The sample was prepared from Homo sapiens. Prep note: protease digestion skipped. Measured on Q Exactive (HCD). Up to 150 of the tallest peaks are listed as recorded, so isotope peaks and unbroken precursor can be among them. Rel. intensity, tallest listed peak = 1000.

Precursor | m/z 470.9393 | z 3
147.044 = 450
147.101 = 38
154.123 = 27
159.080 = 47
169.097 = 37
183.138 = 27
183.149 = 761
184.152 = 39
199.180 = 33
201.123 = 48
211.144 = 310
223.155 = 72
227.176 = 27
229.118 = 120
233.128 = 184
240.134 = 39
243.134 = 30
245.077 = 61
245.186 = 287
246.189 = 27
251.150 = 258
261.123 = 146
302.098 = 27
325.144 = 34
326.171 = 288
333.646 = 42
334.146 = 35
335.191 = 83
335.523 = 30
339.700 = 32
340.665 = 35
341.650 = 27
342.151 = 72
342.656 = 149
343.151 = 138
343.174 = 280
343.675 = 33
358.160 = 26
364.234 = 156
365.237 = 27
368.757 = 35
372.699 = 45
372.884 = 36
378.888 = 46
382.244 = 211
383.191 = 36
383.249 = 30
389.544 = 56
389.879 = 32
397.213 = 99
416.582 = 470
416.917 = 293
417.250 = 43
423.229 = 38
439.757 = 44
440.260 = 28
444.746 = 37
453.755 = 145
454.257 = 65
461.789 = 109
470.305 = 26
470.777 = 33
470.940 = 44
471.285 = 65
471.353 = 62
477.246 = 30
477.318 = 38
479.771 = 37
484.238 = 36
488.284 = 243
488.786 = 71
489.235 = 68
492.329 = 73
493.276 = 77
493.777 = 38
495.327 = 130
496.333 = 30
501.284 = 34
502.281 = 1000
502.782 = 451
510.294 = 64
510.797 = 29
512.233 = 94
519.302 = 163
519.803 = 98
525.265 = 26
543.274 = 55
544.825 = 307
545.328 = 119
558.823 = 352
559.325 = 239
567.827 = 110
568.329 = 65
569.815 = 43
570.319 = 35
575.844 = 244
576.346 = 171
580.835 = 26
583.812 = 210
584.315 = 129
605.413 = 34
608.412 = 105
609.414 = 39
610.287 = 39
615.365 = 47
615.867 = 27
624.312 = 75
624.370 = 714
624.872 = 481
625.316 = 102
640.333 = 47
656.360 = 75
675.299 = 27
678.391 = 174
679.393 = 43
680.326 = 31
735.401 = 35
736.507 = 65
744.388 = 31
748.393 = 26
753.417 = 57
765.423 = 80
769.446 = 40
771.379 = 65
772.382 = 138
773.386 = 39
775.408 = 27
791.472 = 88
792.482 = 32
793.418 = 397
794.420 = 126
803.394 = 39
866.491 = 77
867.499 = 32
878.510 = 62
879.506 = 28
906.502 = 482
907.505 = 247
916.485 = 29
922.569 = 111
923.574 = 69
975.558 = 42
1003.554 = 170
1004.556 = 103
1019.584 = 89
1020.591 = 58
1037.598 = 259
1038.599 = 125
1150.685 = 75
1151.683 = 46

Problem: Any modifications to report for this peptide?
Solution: None.

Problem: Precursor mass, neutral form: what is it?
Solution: The m/z less the proton mass (1.00728), all multiplied by 3, is 1409.796 Da.

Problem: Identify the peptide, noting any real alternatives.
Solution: YPLDGEKILHIL - firm, 99%

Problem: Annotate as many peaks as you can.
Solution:
227.176,y2-H2O+
233.128,a2+
245.186,y2+
246.189,y2+ M+1
261.123,b2+
302.098,int DGE
326.171,int PLD
364.234,y3-H2O+
365.237,y3-H2O+ M+1
368.757,y6++
382.244,y3+
383.191,int PLDG
383.249,y3+ M+1
416.582,y11+++
416.917,y11+++ M+1
417.250,y11+++ M+2
461.789,y8++
470.940,p+++
477.318,y4-H2O+
489.235,b4+
492.329,int KILH
495.327,y4+
496.333,y4+ M+1
510.294,y9-H2O++
510.797,y9-H2O++ M+1
512.233,int PLDGE
519.302,y9++
519.803,y9++ M+1
575.844,y10++
576.346,y10++ M+1
583.812,b10++
584.315,b10++ M+1
608.412,y5+
609.414,y5+ M+1
615.365,y11-H2O++
615.867,y11-H2O++ M+1
624.370,y11++
624.872,y11++ M+1
640.333,int PLDGEK
675.299,b6+
736.507,y6+
803.394,b7+
922.569,y8+
923.574,y8+ M+1
1019.584,y9-H2O+
1020.591,y9-H2O+ M+1
1037.598,y9+
1038.599,y9+ M+1
1150.685,y10+
1151.683,y10+ M+1